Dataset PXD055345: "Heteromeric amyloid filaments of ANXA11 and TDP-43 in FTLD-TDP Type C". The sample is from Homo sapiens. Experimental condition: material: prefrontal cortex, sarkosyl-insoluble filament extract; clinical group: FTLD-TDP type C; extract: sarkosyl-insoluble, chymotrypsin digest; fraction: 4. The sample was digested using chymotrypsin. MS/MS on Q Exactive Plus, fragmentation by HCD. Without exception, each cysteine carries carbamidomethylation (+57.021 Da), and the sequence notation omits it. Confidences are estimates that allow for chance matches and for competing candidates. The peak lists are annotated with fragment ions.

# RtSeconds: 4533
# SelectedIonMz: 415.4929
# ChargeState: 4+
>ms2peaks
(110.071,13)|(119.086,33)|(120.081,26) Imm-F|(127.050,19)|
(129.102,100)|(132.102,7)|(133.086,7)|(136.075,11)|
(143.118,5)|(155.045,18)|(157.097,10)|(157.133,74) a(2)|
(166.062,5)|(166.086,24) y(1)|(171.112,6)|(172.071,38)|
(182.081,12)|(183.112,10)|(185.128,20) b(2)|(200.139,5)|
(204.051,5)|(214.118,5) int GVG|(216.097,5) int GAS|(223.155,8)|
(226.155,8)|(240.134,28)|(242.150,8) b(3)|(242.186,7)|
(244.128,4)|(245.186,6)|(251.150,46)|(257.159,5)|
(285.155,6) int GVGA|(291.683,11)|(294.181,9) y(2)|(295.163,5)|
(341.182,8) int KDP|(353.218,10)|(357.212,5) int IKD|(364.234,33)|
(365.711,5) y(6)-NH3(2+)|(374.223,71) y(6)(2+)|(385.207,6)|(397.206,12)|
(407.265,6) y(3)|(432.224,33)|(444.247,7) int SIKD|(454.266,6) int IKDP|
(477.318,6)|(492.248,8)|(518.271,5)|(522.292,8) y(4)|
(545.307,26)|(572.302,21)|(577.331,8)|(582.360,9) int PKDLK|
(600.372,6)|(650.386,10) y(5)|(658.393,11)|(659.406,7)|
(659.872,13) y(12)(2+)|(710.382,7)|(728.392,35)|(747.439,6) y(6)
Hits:
1. ALGVGASIKDPKDLKF 0.99
Monoisotopic mass: 1657.9403 Da | Taxon: Homo sapiens | Observed mass: 1657.942 Da | Residues the ladder does not order: A1-L2, G5-D10